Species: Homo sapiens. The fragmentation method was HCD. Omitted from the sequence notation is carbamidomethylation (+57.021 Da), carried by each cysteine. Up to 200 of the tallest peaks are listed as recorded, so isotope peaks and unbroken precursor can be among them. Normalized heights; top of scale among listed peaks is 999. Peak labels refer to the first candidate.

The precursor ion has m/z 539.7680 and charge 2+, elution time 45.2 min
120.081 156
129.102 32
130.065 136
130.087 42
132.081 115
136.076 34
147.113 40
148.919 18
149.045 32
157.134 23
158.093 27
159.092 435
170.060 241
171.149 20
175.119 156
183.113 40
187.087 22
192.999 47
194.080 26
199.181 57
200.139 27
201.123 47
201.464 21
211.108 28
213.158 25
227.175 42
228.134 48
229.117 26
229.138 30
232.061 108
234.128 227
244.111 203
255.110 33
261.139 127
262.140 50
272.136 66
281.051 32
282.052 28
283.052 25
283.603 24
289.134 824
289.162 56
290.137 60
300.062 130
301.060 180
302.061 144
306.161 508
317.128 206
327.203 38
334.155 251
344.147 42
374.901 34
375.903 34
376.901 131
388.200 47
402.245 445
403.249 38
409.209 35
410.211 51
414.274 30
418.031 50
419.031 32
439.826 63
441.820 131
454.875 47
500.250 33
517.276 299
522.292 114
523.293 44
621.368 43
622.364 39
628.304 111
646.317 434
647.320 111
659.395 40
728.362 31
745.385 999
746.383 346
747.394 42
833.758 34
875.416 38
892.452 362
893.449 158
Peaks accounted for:
y1 +R: 175.12
y2 +N: 289.16
y3 +I: 402.25
y4 +D: 517.28
y5 +E: 646.32
y6 +V: 745.39
y7 +F: 892.45
b2 +WF: 334.16
y1-NH3: 158.09
y2-NH3: 272.14
y4-NH3: 500.25
y5-H2O: 628.30
y6-NH3: 728.36
a2: 306.16
int(IN-CO): 200.14
int(VE-CO): 201.12
int(VE-H2O): 211.11
int(IN): 228.13
int(VE): 229.12
int(VED): 344.15
Imm-F: 120.08
Imm-W: 159.09
y3 iso1: 403.25
y5 iso1: 647.32
y6 iso1: 746.38
y7 iso1: 893.45
Best hit: WFVEDINR, probability 0.99
Elemental formula: C50H71N13O14
Theoretical neutral mass: 1077.5243 Da
Precursor error: -2.7 ppm
Matched intensity: 53%
Protein: Phosphatidylinositol 3-kinase regulatory subunit gamma (PIK3R3, Q92569)
Position in protein: 358-365
Taxon: Homo sapiens
Precursor neutral mass: 1077.521 Da